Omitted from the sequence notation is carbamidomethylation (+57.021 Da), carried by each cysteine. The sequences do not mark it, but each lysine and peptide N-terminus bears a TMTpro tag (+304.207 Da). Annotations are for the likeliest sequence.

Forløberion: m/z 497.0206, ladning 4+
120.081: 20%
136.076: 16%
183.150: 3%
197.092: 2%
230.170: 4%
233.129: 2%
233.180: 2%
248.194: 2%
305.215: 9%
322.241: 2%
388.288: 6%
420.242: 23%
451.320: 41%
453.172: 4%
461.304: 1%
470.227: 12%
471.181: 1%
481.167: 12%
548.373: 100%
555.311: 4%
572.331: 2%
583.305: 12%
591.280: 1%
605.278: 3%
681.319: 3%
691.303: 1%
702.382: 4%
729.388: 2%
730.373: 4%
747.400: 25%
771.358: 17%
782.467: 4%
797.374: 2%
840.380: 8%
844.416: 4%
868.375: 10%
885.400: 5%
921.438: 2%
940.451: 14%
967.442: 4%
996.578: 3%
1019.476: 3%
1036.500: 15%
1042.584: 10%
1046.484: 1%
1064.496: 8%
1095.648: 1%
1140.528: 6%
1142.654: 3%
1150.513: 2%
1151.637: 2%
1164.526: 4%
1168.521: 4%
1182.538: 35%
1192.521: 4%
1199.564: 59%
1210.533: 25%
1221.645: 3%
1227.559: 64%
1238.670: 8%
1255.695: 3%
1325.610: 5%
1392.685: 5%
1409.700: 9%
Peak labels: none
Proposed sequence: unknown
Measured neutral mass: 1984.053 Da

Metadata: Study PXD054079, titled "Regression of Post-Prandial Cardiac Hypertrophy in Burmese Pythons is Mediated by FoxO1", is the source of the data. The sample analysed here came from Python bivittatus. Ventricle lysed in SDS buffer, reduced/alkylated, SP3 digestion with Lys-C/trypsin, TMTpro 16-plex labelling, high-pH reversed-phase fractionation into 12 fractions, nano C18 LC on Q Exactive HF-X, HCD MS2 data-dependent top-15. Experimental condition: material: heart ventricle tissue; mixed: pooled feeding timepoints (TMT multiplex). Digest: trypsin. Instrument used: Q Exactive HF-X. These are deconvoluted peaks, so an ion of higher charge, the precursor included, can appear at its 1+ m/z.